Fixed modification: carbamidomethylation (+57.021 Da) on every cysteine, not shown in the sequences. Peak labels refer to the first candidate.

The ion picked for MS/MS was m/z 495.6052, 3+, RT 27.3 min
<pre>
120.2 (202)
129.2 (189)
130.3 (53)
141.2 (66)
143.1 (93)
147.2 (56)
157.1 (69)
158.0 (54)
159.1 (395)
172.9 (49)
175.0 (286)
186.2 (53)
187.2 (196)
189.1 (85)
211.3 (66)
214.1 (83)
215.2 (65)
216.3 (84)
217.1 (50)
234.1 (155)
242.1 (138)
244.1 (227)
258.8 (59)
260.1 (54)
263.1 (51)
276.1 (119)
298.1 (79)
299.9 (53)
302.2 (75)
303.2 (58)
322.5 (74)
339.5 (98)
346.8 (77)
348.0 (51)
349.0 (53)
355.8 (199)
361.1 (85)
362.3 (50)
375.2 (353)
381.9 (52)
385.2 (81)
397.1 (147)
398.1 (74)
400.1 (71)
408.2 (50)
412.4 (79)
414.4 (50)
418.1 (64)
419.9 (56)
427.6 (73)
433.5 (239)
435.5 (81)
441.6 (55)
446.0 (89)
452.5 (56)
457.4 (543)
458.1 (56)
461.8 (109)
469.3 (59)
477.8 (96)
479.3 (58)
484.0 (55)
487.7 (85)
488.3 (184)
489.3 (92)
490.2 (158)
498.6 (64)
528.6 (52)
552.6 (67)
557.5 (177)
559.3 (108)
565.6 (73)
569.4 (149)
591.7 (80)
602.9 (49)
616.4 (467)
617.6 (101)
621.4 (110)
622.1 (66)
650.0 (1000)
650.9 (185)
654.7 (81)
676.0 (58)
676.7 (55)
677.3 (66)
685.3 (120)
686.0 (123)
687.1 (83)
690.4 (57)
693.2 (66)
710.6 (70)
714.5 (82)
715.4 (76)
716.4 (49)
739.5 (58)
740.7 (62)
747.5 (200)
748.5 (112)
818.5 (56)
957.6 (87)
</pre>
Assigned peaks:
ion	m/z
y1-H2O	157.1
a2	159.1
y1	175.0
b2	187.2
b3	244.1
y3	375.2
b8++	435.5
y13+++	457.4
y9++	479.3
y4	488.3
y10++	557.5
y5	559.3
y6	616.4
y6 isotope	617.6
y11++	621.4
y12++	650.0
y13++	685.3
y7	747.5
y7 isotope	748.5
y9	957.6
Interpretation: DAGKRPIMGAIAER
Certainty: 99%
Other possibilities: n/a
Modified residues: none; Chemical formula: C62H109N21O19S; Monoisotopic mass: 1483.7929 Da; Error: +0.6 ppm; Explained intensity: 43%; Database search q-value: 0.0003; From protein: UDP-N-acetylmuramoyl-L-alanyl-D-glutamate--2,6-diaminopimelate ligase (murE, A0AAX3WGY6); Protein positions: 394-407

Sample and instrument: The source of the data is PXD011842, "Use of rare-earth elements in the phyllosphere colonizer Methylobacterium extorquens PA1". Sample: Methylorubrum extorquens PA1. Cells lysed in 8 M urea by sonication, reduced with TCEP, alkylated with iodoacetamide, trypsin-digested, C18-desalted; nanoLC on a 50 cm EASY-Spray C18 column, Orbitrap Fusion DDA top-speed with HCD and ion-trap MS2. Conditions of this sample: strain: PA1; material: bacterial cells. The protein sample was treated with trypsin for digestion. These are HCD spectra acquired on Orbitrap Fusion. Fragment m/z values are accurate only to about 0.5.